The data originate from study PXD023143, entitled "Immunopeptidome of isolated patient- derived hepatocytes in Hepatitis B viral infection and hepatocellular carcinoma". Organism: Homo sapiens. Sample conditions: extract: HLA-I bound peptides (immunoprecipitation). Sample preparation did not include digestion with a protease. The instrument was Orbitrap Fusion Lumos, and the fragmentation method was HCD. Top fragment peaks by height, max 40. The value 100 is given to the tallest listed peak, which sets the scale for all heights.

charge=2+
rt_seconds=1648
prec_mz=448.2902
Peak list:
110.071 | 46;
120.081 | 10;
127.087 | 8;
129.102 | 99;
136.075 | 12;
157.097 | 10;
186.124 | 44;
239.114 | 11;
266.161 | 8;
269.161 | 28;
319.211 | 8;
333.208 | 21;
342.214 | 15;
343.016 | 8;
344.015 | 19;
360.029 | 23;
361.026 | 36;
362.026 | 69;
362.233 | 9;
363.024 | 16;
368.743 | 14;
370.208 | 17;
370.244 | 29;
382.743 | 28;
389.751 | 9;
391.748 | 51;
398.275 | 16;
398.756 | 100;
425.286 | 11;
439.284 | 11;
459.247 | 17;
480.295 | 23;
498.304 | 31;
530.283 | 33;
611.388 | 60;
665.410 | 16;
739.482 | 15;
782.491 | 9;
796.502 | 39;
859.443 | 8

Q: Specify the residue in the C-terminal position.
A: L/I, leucine or isoleucine.

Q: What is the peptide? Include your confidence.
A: VGKLKTHL
Match confidence: firm, 99%

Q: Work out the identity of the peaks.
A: 110.071 imm H, 129.102 a2, 157.097 b2, 186.124 internal-GK, 239.114 internal-TH, 269.161 y2, 370.208 y3, 370.244 y6++, 382.743 b7++, 389.751 y7-H2O++, 398.275 b4, 398.756 y7++, 439.284 p-H2O++, 480.295 y4-H2O, 498.304 y4, 611.388 y5, 739.482 y6, 796.502 y7

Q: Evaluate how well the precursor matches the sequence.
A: The calculated m/z comes out at 448.2898, for an error of +0.8 ppm.

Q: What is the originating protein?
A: Homocysteine-responsive endoplasmic reticulum-resident ubiquitin-like domain member 2 protein (HERPUD2, Q9BSE4), residues 34 to 41.